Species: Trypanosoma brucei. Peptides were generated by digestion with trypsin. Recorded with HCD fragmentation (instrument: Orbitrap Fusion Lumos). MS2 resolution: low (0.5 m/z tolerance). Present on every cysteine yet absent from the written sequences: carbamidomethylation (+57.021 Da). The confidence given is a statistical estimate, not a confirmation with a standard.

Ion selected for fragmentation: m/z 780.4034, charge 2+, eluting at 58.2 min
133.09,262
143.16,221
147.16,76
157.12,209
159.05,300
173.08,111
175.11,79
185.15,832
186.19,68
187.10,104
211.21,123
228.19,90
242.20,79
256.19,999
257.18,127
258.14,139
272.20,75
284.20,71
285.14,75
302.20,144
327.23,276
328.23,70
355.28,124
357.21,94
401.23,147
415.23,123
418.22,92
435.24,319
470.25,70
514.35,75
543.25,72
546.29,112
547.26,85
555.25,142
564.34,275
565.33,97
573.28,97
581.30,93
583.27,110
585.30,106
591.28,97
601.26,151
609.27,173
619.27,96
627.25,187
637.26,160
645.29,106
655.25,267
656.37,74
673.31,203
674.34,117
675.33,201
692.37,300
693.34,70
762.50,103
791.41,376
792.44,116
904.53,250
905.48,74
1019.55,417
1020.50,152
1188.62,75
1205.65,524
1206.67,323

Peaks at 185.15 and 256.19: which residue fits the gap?
Delta = 71.04; match: alanine (A) (residue mass 71.04).

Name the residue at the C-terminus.
Lysine [K].

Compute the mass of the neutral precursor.
Evaluating 2 × (m/z − 1.00728) gives 1558.792 Da.

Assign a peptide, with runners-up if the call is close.
LAAVWDIVQECQK
Estimated probability: 99%

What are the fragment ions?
{"147.16": "y1", "435.24": "y3", "564.34": "y4", "692.37": "y5", "791.41": "y6", "904.53": "y7", "1019.55": "y8", "1205.65": "y9", "185.15": "b2", "256.19": "b3", "355.28": "b4", "656.37": "b6", "258.14": "y2-17", "418.22": "y3-17", "546.29": "y4-18", "675.33": "y5-17", "1188.62": "y9-17", "157.12": "a2", "228.19": "a3", "327.23": "a4", "159.05": "immonium W", "565.33": "y4 13C", "693.34": "y5 13C", "792.44": "y6 13C", "905.48": "y7 13C", "1020.50": "y8 13C", "1206.67": "y9 13C"}

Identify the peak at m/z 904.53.
m/z 904.53 is y7: the last 7 residues (IVQECQK), charge 1+.

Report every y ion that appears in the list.
y1, y3, y4, y5, y6, y7, y8 and y9.

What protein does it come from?
RNA-editing substrate-binding complex 8 protein HEAT repeats domain-containing protein (Tb10.6k15.0160, Q389W5), residues 146 to 158.

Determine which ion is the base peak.
At m/z 256.19 the ion is b3, which denotes the first 3 residues (LAA), charge 1+.